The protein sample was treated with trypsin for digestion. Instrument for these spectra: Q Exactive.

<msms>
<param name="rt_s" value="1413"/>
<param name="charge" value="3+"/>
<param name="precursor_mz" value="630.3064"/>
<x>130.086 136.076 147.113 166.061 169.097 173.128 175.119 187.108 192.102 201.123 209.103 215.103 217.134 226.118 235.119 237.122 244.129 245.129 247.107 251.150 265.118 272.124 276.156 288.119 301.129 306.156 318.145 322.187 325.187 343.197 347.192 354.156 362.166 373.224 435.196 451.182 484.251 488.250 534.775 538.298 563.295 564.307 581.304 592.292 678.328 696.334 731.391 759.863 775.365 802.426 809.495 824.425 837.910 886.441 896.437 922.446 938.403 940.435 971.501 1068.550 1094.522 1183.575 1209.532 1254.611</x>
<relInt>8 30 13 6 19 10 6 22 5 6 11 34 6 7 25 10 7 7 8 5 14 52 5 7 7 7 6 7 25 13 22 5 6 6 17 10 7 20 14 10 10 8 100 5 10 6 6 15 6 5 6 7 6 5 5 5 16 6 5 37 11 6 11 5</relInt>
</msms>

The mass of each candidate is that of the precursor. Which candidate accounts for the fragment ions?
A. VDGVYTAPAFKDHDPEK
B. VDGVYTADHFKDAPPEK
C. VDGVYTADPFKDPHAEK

The answer is C, VDGVYTADPFKDPHAEK. Matching b and y ions: 11 for A, 13 for B and 18 for C.

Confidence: very high, 99%
Peaks accounted for:
y1 147.11
y2 276.16
y3 347.19
y4 484.25
y5 581.30
y6 696.33
y7 824.43
y8 971.50
y9 1068.55
y9^2 534.78
y10 1183.58
y10^2 592.29
y11 1254.61
y12^2 678.33
y13^2 759.86
y15^2 837.91
b2 215.10
b3 272.12
y1-17 130.09
y5-18 563.30
a2 187.11
a3 244.13
int. HA 209.10
int. PF-28 217.13
int. PH 235.12
int. YT-28 237.12
int. PF 245.13
int. YT-18 247.11
int. YT 265.12
int. TAD 288.12
int. PHA 306.16
int. PFK 373.22
int. PHAE 435.20
int. YTAD 451.18
int. DPFK 488.25
imm. Y 136.08